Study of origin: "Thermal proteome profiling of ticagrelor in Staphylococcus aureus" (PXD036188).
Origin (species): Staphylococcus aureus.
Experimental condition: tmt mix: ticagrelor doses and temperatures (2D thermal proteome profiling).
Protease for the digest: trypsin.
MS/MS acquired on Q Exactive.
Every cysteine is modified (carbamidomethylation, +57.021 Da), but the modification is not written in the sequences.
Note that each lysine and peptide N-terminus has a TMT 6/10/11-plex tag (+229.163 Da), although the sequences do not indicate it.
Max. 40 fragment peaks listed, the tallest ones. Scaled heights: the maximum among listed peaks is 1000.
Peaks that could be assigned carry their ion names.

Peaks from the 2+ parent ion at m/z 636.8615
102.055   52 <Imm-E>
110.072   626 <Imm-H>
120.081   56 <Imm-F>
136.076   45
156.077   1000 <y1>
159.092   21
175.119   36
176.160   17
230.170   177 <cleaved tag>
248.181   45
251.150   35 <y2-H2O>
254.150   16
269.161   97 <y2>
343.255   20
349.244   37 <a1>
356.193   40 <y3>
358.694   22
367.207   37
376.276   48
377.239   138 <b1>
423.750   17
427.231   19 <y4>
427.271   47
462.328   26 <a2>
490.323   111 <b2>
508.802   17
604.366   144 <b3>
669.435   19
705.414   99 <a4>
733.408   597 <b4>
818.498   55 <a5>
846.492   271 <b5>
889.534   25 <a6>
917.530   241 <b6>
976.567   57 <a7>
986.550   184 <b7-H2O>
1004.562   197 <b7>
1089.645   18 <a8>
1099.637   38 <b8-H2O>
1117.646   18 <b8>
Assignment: FINELASLH - 0.99
Modifications: only the fixed ones | Chemical formula: C56[13C]4H94N13[15N]O16 | Calculated monoisotopic mass: 1271.7077 Da | Bond coverage: 8 of 8 | Precursor neutral mass: 1271.708 Da | Stretches of unproven order: none